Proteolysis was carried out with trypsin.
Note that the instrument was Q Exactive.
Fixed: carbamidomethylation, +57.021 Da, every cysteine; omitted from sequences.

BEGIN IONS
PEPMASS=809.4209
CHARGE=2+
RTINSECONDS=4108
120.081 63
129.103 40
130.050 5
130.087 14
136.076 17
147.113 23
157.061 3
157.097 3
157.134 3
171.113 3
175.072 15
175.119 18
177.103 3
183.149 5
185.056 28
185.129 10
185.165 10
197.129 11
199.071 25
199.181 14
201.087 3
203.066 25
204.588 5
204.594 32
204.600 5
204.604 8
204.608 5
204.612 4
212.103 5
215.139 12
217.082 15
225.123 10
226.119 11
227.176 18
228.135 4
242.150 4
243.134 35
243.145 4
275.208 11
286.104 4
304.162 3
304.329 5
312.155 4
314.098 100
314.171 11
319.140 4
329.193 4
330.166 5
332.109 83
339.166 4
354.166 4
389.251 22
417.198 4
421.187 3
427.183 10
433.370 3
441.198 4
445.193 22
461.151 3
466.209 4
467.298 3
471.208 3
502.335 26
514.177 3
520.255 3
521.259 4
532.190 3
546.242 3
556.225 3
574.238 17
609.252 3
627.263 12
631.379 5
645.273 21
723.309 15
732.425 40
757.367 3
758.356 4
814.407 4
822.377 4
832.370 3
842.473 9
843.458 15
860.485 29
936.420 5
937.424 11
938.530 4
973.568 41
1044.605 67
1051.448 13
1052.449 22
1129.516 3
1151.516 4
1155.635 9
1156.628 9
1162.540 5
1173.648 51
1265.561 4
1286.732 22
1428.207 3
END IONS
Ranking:
#1 DSELEALQTELNKK	99%
Monoisotopic mass: 1616.8257 Da | Error: +0.9 ppm
Peak annotations: b3-H2O+ at 314.098 | b3+ at 332.109 | y9+ at 1044.605 | y10+ at 1173.648 | y8+ at 973.568 | y1-H2O+ at 129.103 | y6+ at 732.425 | EL internal at 243.134 | y7+ at 860.485 | b2-H2O+ at 185.056 | y4+ at 502.335 | b2+ at 203.066 | SE-H2O internal at 199.071 | y1+ at 147.113 | b4+ at 445.193 | y11+ at 1286.732 | y3+ at 389.251 | b6+ at 645.273 | b5+ at 574.238 | SE internal at 217.082 | a2+ at 175.072 | y7-NH3+ at 843.458 | y1-NH3+ at 130.087 | EL-CO internal at 215.139 | b6-H2O+ at 627.263 | LEA internal at 314.171 | y2+ at 275.208 | EL-H2O internal at 225.123 | b4-H2O+ at 427.183 | AL internal at 185.129 | y10-NH3+ at 1156.628 | y7-H2O+ at 842.473 | y10-H2O+ at 1155.635 | SEL internal at 330.166 | y5+ at 631.379 | SEL-H2O internal at 312.155 | a4+ at 417.198 | NK internal at 243.145 | LN internal at 228.135 | LQ internal at 242.150 | b7+ at 758.356 | AL-CO internal at 157.134 | EA internal at 201.087 | a5+ at 546.242 | b5-H2O+ at 556.225